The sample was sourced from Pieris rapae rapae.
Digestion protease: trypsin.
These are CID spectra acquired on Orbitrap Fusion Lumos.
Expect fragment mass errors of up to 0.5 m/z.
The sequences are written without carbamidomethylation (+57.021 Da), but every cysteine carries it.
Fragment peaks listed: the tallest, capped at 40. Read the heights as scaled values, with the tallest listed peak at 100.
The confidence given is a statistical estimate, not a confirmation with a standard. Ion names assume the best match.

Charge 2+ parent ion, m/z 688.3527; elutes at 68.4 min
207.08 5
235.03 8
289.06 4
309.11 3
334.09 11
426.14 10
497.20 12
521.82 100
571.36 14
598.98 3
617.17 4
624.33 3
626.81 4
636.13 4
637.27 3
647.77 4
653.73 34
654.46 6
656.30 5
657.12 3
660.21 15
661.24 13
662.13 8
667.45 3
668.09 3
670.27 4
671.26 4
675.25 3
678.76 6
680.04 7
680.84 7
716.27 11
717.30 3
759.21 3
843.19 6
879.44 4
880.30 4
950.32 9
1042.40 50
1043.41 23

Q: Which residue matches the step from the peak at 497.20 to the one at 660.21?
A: Observed difference: 163.01. Matching residue: tyrosine (Y). Residue mass: 163.06.

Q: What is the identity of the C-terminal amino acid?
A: Arginine, i.e. R.

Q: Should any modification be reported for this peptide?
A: No modification to report.

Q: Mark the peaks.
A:
y4+ 426.14
y5+ 497.20
y6+ 660.21
y7+ 759.21
y10+ 1042.40
y10++ 521.82
y11++ 571.36
b2+ 235.03
b3+ 334.09
b6+ 617.17
b7+ 716.27
b8+ 879.44
b9+ 950.32
a2+ 207.08
b7+ M+1 717.30
y10+ M+1 1043.41

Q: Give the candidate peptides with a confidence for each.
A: SFVPDAVYAPGPR (0.99)

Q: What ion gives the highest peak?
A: The signal at m/z 521.82 is annotated y10++: the last 10 residues (PDAVYAPGPR), charge 2+.

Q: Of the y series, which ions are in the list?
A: y4, y5, y6, y7, y10 and y11.